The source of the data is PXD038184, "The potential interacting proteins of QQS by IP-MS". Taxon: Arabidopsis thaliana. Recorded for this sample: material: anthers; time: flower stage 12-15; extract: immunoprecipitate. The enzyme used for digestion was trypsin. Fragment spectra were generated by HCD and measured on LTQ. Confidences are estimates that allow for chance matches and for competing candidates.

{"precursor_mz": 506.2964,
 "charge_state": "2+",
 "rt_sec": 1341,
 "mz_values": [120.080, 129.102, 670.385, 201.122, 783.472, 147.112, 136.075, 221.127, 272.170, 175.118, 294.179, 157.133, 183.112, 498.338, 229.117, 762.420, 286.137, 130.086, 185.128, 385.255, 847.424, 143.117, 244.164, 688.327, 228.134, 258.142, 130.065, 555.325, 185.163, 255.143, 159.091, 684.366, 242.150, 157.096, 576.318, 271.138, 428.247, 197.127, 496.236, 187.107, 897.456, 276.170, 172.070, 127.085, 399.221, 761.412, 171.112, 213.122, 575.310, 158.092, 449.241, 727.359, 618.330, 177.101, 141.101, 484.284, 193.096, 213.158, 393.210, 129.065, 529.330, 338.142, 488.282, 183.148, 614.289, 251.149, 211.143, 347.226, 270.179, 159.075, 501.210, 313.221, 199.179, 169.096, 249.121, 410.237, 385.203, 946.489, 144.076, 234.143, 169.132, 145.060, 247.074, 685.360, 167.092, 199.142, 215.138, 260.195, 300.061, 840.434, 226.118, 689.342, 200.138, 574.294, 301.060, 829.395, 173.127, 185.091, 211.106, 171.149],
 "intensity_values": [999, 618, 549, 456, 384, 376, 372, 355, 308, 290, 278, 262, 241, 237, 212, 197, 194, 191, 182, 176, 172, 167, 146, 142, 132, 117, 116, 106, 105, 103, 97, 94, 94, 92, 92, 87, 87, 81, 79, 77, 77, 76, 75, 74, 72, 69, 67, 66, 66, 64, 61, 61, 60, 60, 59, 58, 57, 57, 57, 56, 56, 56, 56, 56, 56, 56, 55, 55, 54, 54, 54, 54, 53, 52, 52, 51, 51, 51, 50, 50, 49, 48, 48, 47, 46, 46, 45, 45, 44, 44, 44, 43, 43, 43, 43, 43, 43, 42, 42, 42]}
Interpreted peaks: {"158.092": "y1-NH3", "175.118": "y1", "201.122": "a2", "211.106": "b2-H2O", "229.117": "b2", "255.143": "y2-NH3", "272.170": "y2", "385.203": "VID[Carbamidomethyl] internal", "385.255": "y3", "399.221": "ID[Carbamidomethyl]I internal", "496.236": "b4-H2O", "498.338": "y4", "670.385": "y5", "783.472": "y6"}
Best candidate: EVID[Carbamidomethyl]IIPR, probability 0.75